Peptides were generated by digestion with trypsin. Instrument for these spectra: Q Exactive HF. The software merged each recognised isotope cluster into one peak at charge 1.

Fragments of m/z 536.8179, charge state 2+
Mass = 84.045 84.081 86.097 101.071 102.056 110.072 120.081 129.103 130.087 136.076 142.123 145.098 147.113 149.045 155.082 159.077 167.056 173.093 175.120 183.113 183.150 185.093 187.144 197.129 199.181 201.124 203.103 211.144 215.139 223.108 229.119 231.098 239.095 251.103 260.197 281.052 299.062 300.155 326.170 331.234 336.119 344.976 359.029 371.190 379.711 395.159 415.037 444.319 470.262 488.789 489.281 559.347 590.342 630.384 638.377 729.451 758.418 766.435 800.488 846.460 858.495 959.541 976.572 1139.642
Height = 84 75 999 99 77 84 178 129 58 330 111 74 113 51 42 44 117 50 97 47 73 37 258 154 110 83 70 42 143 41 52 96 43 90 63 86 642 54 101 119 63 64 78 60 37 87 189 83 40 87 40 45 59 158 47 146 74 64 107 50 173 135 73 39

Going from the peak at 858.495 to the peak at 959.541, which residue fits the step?
With a residue mass of 101.048, threonine (T) matches the gap of 101.046.

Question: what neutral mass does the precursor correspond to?
Multiplying (m/z − 1.00728) by 2 gives a neutral mass of 1071.621 Da.

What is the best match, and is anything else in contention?
#1 ITEVADIALK (99%)

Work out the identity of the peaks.
86.097 = imm. L/I, 187.144 = a2, 858.495 = y8, 630.384 = y6, 197.129 = b2-H2O, 729.451 = y7, 215.139 = b2, 959.541 = y9, 129.103 = y1-H2O, 331.234 = y3, 147.113 = y1, 326.170 = b3-H2O, 84.045 = imm. E-H2O, 444.319 = y4, 102.056 = imm. E, 84.081 = imm. K-NH3, 260.197 = y2, 371.190 = int. ADIA, 130.087 = y1-NH3, 300.155 = int. EVA, 559.347 = y5

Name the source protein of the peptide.
phenylalanine--tRNA ligase (SMACR_05125, A0A8S8ZUV8), residues 468 to 477.

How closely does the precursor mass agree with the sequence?
With a calculated m/z of 536.8161, the error comes to +3.4 ppm.

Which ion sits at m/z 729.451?
That peak, m/z 729.451, is y7: the last 7 residues (VADIALK), charge 1+.

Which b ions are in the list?
b2.